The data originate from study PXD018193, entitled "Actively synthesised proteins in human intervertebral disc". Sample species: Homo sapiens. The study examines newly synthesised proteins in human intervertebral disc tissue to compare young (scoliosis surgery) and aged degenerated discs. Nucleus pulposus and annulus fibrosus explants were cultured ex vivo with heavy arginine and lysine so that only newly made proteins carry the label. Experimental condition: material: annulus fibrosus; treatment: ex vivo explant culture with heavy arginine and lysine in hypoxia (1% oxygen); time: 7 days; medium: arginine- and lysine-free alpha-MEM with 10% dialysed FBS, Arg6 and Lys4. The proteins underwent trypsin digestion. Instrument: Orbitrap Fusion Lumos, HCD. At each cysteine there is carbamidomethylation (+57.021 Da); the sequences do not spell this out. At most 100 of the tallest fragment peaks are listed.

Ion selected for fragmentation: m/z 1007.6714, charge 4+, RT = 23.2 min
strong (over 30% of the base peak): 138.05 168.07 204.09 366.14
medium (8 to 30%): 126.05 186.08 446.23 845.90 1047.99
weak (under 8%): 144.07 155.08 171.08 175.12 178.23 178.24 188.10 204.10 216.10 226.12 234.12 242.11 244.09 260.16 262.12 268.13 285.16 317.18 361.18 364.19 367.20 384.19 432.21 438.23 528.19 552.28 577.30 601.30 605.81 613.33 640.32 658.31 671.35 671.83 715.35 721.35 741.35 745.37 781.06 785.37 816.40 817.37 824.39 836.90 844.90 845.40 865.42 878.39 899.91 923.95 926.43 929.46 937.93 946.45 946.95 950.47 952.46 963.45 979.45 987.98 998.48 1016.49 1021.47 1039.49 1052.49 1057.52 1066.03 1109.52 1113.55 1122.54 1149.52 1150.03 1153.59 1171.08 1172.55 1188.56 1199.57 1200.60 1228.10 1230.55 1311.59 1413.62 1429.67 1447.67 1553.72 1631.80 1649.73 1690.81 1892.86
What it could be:
- TVYVHANQTGYPDPSSR with an N-glycan of about 2134 Da, composition not settled, taking the precursor as the M+2 isotope peak (prob. 90%)
Precursor neutral mass: 4026.656 Da
Annotated peaks: 175.12 = y1 +R | 446.23 = y4 +PSS | 658.31 = y6 +PD | 878.39 = y8 +GY | 979.45 = y9 +T | 1429.67 = y13 | 364.19 = b3 +TVY | 671.35 = b6 +VHA | 138.05 = ox HexNAc fragment | 144.07 = ox HexNAc fragment | 168.07 = ox HexNAc-2H2O | 186.08 = ox HexNAc-H2O | 204.09 = ox HexNAc | 366.14 = ox HexHexNAc | 528.19 = ox Hex2HexNAc | 946.45 = Y0++ | 1047.99 = Y1++ | 1149.52 = Y2++ | 1230.55 = Y3++ | 1311.59 = Y4++ | 946.95 = Y0++ iso1 | 1150.03 = Y2++ iso1